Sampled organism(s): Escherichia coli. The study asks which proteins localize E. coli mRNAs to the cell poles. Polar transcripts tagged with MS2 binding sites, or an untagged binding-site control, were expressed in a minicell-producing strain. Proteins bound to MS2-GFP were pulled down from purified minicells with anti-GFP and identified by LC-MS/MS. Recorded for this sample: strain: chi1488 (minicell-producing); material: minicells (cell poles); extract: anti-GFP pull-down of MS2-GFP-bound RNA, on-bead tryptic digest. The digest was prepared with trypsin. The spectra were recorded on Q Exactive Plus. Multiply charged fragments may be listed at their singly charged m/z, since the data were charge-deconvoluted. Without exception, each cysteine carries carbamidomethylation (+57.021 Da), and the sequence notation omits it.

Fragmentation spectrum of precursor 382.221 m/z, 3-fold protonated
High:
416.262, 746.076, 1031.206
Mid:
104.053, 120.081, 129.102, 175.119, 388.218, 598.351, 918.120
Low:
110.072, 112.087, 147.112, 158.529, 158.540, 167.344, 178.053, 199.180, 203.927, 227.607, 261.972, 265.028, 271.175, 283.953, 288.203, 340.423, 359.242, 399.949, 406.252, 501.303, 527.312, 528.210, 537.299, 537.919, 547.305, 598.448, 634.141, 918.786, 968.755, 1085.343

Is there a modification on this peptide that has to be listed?
No reportable modification.

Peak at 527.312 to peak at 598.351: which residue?
They sit 71.039 apart, and that matches alanine (A) (residue mass 71.037).

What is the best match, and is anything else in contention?
KIVADAMGALR, probability 0.99

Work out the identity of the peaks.
416.26 (y4), 104.05 (imm(M)), 598.35 (b6), 175.12 (y1), 527.31 (b5), 288.20 (y2), 547.31 (y5), 112.09 (imm(R-NH3)), 359.24 (y3), 271.18 (y2-NH3)